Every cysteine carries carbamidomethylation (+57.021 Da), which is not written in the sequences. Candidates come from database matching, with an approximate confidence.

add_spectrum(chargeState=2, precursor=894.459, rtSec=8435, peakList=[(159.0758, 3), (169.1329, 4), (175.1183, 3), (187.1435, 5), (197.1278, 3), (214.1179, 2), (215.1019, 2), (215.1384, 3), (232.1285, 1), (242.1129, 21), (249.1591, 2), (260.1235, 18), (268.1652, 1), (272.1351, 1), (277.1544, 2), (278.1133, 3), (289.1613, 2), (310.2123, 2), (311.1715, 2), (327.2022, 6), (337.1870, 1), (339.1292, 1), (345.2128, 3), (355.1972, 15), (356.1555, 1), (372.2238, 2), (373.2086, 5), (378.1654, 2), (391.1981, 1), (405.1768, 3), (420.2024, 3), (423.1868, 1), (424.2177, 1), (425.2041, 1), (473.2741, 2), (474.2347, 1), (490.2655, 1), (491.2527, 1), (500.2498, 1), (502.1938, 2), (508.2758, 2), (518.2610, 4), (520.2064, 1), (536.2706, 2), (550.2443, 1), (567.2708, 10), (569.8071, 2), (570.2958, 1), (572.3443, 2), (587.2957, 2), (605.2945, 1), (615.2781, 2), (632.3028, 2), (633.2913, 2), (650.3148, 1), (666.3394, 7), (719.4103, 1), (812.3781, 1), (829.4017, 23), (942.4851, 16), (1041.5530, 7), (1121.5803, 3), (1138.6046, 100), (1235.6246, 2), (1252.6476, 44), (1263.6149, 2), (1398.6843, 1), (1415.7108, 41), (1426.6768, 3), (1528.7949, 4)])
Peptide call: SATIYNPVIYVFMNR [firm]
Mods: none
Measured neutral mass: 1786.903 Da
Stretches of unproven order: S1-A2
Identified fragments: y1 = 175.1183, y2 = 289.1613, y3 = 420.2024, y4 = 567.2708, y5 = 666.3394, y6 = 829.4017, y7 = 942.4851, y8 = 1041.5530, y9 = 1138.6046, y9^2 = 569.8071, y10 = 1252.6476, y11 = 1415.7108, y12 = 1528.7949, b2 = 159.0758, b3 = 260.1235, b4 = 373.2086, b5 = 536.2706, b6 = 650.3148, y2-NH3 = 272.1351, y4-NH3 = 550.2443, y6-NH3 = 812.3781, y9-NH3 = 1121.5803, y10-NH3 = 1235.6246, y11-NH3 = 1398.6843, b3-H2O = 242.1129, b4-H2O = 355.1972, b5-H2O = 518.2610, b6-H2O = 632.3028, b6-NH3 = 633.2913, a3 = 232.1285, a4 = 345.2128, a5 = 508.2758, int(PV-CO) = 169.1329, int(TI-CO) = 187.1435, int(PV) = 197.1278, int(TI) = 215.1384, int(IY-CO) = 249.1591, int(IY) = 277.1544, int(YN) = 278.1133, int(PVI) = 310.2123, int(NPV) = 311.1715, int(IYN) = 391.1981, int(PVIY) = 473.2741, int(YNPV) = 474.2347, int(PVIYV) = 572.3443, int(PVIYVF) = 719.4103

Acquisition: The biological material was derived from Homo sapiens. Recorded for this sample: material: retinal pigment epithelium, organelle-enriched fraction; clinical group: early AMD (Minnesota Grading System stage 2). Digestion protease: trypsin. The instrument was Orbitrap Fusion Lumos.